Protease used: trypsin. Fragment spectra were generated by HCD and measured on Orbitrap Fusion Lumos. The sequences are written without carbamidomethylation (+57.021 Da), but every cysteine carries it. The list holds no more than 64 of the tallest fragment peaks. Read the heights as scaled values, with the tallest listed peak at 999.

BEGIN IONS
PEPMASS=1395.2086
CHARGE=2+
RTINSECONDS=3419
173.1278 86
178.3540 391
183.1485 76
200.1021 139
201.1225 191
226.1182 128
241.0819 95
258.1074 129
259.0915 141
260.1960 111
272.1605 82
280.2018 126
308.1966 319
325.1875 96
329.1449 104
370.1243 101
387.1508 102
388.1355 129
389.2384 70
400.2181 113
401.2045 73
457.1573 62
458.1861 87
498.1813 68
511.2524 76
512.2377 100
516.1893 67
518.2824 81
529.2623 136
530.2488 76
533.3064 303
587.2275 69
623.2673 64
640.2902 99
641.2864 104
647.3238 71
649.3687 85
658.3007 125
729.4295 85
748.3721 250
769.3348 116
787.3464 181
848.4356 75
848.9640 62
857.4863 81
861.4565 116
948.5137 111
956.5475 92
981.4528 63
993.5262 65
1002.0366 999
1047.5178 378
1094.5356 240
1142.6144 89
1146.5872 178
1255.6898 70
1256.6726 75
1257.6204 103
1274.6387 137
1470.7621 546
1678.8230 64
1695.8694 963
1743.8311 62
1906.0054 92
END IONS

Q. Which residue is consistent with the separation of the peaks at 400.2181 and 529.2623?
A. gap=129.0442; residue=glutamate (E); residue mass=129.0426

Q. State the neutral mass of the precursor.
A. 2788.403 Da, the result of (m/z minus 1.00728) times 2.

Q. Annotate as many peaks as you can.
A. 260.1960 y2; 389.2384 y3; 518.2824 y4; 647.3238 y5; 748.3721 y6; 861.4565 y7; 1047.5178 y9; 1146.5872 y10; 1274.6387 y11; 1470.7621 y13; 1695.8694 y15; 848.4356 y15^2+; 1906.0054 y17; 1002.0366 y18^2+; 201.1225 b2; 272.1605 b3; 400.2181 b4; 529.2623 b5; 658.3007 b6; 787.3464 b7; 981.4528 b9; 1094.5356 b10; 1257.6204 y11-NH3; 993.5262 y18-NH3^2+; 511.2524 b5-H2O; 512.2377 b5-NH3; 640.2902 b6-H2O; 769.3348 b7-H2O; 173.1278 a2; 200.1021 internal AQ; 226.1182 internal PQ; 241.0819 internal EE-H2O; 258.1074 internal QE; 259.0915 internal EE; 308.1966 internal PPI; 325.1875 internal QPV; 329.1449 internal AQE; 370.1243 internal EEE-H2O; 387.1508 internal QEE; 388.1355 internal EEE; 401.2045 internal GEIT; 458.1861 internal AQEE; 516.1893 internal QEEE; 533.3064 internal PPIPQ; 649.3687 internal PQPVQV

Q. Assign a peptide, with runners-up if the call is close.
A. SLAQEEEPPIPQPVQVGEITEEELK (99%)

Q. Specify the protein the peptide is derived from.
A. Membrane steroid-binding protein 1 (MSBP1, Q9XFM6), residues 57 to 81; number of other genes with the same peptide: 1.

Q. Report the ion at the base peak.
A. m/z 1002.0366 is identified as y18^2+, representing the last 18 residues (PPIPQPVQVGEITEEELK), charge 2+.

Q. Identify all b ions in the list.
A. b2, b3, b4, b5, b6, b7, b9 and b10.

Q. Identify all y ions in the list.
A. y2, y3, y4, y5, y6, y7, y9, y10, y11, y13, y15, y17 and y18.